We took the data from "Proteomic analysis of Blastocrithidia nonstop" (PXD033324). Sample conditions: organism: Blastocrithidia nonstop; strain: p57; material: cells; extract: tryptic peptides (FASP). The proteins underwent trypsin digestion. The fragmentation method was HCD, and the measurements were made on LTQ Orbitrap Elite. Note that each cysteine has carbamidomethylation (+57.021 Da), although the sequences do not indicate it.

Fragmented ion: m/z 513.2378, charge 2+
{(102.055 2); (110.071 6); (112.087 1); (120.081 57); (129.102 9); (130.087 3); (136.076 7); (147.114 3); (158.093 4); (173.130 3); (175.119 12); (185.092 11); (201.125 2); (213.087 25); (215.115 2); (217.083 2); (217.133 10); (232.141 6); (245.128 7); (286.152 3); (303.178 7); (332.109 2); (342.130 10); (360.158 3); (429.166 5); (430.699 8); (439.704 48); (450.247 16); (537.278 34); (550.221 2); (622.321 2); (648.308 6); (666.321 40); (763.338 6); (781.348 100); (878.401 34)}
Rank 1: FPDESFAGR (confident)
Modifications: none; Matched intensity: 91%; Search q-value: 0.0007; Measured neutral mass: 1024.461 Da
Explained peaks:
102.055	imm(E)
112.087	imm(R-NH3)
120.081	imm(F)
158.093	y1-NH3
175.119	y1
185.092	int PD-CO
213.087	int PD
215.115	y2-NH3
217.083	int ES
217.133	a2
232.141	y2
245.128	b2
286.152	y3-NH3
303.178	y3
332.109	int DES
342.130	int PDE
360.158	b3
430.699	y8-H2O++
439.704	y8++
450.247	y4
537.278	y5
648.308	y6-H2O
666.321	y6
763.338	y7-H2O
781.348	y7
878.401	y8